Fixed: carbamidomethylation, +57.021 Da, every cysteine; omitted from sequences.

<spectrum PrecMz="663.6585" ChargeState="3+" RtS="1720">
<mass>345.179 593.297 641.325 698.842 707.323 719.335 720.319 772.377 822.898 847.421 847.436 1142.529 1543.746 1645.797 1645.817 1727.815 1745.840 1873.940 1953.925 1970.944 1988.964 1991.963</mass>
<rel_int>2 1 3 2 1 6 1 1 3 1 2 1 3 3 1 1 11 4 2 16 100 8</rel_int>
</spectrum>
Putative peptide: DKTTFDYGTIKPSSDGTR
How sure: highly likely, 90%
Next best: none found
Elemental formula: C85H133N23O32
Precursor error: +2.5 ppm
Intensity explained: 81%
Termini: one end was not made by the enzyme
Annotated peaks:
345.179: b3
593.297: b5
641.325: y12^2
698.842: y13^2
719.335: y7
772.377: y14^2
822.898: y15^2
847.421: y8
1142.529: b10
1543.746: y14
1727.815: y16-H2O
1745.840: y16
1873.940: y17
1988.964: prec

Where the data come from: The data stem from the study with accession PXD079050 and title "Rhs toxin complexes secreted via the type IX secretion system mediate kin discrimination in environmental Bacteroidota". Biological source: Chryseobacterium nematophagum. Sample details: material: culture supernatant (secreted proteins); genotype: wild type; time: overnight culture; extract: TCA precipitation. Proteins were digested with trypsin. Instrument used: timsTOF HT.